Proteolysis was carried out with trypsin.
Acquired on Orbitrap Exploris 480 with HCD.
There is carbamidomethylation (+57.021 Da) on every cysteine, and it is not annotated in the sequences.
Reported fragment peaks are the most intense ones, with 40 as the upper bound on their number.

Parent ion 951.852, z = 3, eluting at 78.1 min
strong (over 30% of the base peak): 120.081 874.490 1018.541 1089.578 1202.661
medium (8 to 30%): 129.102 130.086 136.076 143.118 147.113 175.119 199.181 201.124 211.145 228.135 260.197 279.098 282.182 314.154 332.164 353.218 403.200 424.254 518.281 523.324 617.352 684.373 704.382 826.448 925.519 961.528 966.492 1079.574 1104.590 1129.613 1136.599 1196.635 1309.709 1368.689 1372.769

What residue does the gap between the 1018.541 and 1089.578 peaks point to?
With a residue mass of 71.037, alanine (A) matches the gap of 71.037.

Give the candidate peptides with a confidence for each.
ISMAPLAAAVAEEGGIGLIAGSGLSVEELK (prob. 99%)

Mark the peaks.
129.102 = y(1)-H2O, 130.086 = y(1)-NH3, 147.113 = y(1), 201.124 = b(2), 211.145 = internal-PL, 228.135 = internal-GGI, 260.197 = y(2), 282.182 = internal-APL, 314.154 = b(3)-H2O, 332.164 = b(3), 353.218 = internal-APLA, 403.200 = b(4), 424.254 = internal-PLAAA, 518.281 = y(4), 523.324 = internal-PLAAAV, 617.352 = y(5), 684.373 = b(7), 704.382 = y(6), 826.448 = b(9), 874.490 = y(8), 925.519 = b(10), 961.528 = y(9), 1018.541 = y(10), 1089.578 = y(11), 1202.661 = y(12), 1368.689 = b(15), 1372.769 = y(14)

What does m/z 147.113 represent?
The identity of the m/z 147.113 peak is y(1): the last residue (K), charge 1+.